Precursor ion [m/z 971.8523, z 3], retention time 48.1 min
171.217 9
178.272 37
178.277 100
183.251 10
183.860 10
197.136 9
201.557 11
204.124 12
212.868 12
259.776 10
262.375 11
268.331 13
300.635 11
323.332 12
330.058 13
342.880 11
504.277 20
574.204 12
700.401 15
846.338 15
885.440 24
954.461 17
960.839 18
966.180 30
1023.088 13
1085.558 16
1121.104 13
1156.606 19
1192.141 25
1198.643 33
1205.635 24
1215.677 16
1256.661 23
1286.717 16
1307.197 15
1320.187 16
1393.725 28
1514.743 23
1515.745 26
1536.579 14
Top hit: AREVENSVSLLNSDIANLRTQVTQQK [0.90]
PTMs: none; Elemental formula: C121H209N39O44; Precursor error: +1.2 ppm; Intensity explained: 38%; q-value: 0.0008; Measured neutral mass: 2912.535 Da; Order not fixed by the main ion series: A1-V8, S9-L10, N12-D14, N17-V22, T23-Q24, Q25-K26
Fragment ions:
171.217 9 unassigned
178.272 37 unassigned
178.277 100 unassigned
183.251 10 unassigned
183.860 10 unassigned
197.136 9 unassigned
201.557 11 unassigned
204.124 12 unassigned
212.868 12 unassigned
259.776 10 unassigned
262.375 11 unassigned
268.331 13 unassigned
300.635 11 unassigned
323.332 12 unassigned
330.058 13 unassigned
342.880 11 unassigned
504.277 20 y4
574.204 12 unassigned
700.401 15 y12++
846.338 15 unassigned
885.440 24 b8
954.461 17 b9-H2O
960.839 18 unassigned
966.180 30 precursor-NH3+++
1023.088 13 unassigned
1085.558 16 b10
1121.104 13 unassigned
1156.606 19 y21-NH3++
1192.141 25 unassigned
1198.643 33 b11
1205.635 24 b22++
1215.677 16 y10
1256.661 23 unassigned
1286.717 16 y11
1307.197 15 unassigned
1320.187 16 b24++
1393.725 28 unassigned
1514.743 23 b14
1515.745 26 b14 isotope
1536.579 14 unassigned

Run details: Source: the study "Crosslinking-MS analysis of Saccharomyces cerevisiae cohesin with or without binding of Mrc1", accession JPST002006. The sample under study is from Saccharomyces cerevisiae. Sample details: material: purified proteins (cohesin, Tof1-Csm3, Chl1); treatment: with Mrc1; extract: size exclusion chromatography crosslink enrichment; fraction: SEC fraction 7. Digestion: trypsin. Data were collected on Orbitrap Fusion Lumos.